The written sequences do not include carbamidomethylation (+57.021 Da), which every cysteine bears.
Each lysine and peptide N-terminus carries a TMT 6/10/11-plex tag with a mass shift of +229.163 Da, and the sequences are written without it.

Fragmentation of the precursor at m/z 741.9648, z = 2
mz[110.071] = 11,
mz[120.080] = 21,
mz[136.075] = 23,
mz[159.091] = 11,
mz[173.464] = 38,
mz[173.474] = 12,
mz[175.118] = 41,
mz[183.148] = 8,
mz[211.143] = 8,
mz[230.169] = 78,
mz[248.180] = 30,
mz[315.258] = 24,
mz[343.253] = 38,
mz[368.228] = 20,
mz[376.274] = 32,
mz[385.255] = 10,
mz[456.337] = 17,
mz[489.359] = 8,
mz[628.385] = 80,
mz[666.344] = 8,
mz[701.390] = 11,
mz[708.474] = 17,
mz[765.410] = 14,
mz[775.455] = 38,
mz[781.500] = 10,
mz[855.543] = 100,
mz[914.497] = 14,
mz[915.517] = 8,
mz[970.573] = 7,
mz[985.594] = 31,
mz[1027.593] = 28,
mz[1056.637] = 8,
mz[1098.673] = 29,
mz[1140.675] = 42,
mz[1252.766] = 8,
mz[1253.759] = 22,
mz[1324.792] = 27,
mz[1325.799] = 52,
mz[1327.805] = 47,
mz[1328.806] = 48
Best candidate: LIGN[Deamidated]FPLLPLR
Conf.: confident, 99%
Elemental formula: C69[13C]4H120N15[15N]O16 | Mass error: -1.5 ppm | Matched intensity: 59% | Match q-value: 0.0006 | Species: Chaetomium thermophilum | Order not shown by the fragments: P6-L7, P9-L10
Ions assigned: 120.080 [Imm-F]; 175.118 [y1]; 183.148 [int PL-CO]; 211.143 [int PL]; 230.169 [intact tag]; 315.258 [a1]; 343.253 [b1]; 368.228 [y3-NH3]; 385.255 [y3]; 456.337 [b2]; 628.385 [b4]; 708.474 [y6]; 775.455 [b5]; 855.543 [y7]; 970.573 [y8]; 985.594 [b7]; 1027.593 [y9]; 1098.673 [b8]; 1140.675 [y10]

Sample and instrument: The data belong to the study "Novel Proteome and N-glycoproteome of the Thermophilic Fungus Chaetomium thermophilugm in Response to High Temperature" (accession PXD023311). Sample from Thermochaetoides thermophila. Sample details: strain: CGMCC 3.17990; material: mycelium; medium: CCM medium; time: 3 days growth; temperature: 30, 50 and 55 °C mixed in one TMT set; fraction: 13. Protease used: trypsin. MS/MS on Q Exactive Plus, fragmentation by HCD.